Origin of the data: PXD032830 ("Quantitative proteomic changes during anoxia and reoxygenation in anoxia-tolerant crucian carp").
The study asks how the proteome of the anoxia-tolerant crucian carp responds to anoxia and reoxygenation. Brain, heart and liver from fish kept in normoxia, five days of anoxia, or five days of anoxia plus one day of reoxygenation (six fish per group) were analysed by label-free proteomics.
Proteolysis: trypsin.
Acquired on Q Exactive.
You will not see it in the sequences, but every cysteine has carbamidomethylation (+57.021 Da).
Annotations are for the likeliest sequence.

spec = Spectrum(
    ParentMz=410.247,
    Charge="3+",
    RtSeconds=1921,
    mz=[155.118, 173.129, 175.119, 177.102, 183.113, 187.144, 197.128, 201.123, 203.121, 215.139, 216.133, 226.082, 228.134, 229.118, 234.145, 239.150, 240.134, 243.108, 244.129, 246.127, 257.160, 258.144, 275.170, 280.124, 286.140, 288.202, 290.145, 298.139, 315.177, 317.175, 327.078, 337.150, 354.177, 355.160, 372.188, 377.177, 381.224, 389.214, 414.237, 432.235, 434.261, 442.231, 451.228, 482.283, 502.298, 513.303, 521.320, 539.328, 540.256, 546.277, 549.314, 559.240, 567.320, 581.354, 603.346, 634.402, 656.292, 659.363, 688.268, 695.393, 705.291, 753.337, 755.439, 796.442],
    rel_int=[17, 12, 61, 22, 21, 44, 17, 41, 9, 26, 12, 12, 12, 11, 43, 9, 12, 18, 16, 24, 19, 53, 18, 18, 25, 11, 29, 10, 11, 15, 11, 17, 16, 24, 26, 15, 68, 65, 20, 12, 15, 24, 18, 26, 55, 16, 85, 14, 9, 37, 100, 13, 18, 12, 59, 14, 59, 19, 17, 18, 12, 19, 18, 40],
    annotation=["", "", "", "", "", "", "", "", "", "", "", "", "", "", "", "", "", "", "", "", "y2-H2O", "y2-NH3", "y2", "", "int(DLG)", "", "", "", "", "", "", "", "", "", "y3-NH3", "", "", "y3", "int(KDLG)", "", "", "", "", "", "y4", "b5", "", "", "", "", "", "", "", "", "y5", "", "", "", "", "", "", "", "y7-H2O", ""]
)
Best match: VKDLGLTLNQK
Conf.: 99%
PTMs: none | Elemental formula: C54H97N15O17 | Intensity explained: 23% | Bonds covered: 5 of 10 | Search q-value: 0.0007 | Order taken from the database: V1-G5, Q10-K11
Looks chimeric with: YGVITNVHVAR [z=3] - y1 175.119, y4 482.283, y5 581.354, y6 695.393, y7 796.442